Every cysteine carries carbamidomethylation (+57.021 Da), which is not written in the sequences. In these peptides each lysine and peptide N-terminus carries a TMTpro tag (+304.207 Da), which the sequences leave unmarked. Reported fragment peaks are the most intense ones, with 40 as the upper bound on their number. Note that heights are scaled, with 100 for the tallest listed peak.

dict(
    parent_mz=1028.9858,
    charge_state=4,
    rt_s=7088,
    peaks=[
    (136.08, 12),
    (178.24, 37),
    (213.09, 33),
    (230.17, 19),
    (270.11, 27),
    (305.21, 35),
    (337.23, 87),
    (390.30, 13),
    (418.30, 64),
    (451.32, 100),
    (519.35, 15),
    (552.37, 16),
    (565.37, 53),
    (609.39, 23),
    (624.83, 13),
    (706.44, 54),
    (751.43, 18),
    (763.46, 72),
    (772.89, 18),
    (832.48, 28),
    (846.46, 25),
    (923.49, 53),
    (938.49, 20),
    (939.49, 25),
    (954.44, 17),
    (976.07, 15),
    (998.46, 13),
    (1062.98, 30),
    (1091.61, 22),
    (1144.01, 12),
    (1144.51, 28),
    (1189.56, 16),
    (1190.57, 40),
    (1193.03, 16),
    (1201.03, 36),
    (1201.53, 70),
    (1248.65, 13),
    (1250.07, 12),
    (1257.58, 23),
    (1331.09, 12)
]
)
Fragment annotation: [(136.08, "imm Y"), (213.09, "PD internal"), (270.11, "GPD internal"), (305.21, "cleaved tag"), (390.30, "a1"), (418.30, "b1"), (451.32, "y1"), (552.37, "y2"), (565.37, "b2"), (609.39, "y3"), (624.83, "y9 2+"), (706.44, "y4"), (763.46, "y5"), (846.46, "b5-NH3"), (923.49, "y6"), (954.44, "b14 2+"), (1091.61, "b7"), (1144.01, "b17 2+"), (1144.51, "b17 2+ M+1"), (1201.03, "b18 2+"), (1201.53, "b18 2+ M+1"), (1248.65, "y9"), (1257.58, "b19 2+"), (1331.09, "b20 2+")]
Putative peptide: LFPNSLDQTDM[Dioxidation]HGDSEYNIM[Oxidation]FGPDICGPGTK - 0.80
Observed mass: 4111.914 Da

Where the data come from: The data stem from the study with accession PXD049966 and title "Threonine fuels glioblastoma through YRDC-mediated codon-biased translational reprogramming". The sample originates from Homo sapiens. The sample: strain: GSC456; material: glioblastoma stem cells; health: glioblastoma; fraction: 04. The proteins were cleaved with trypsin. Acquisition: HCD on Orbitrap Fusion Lumos.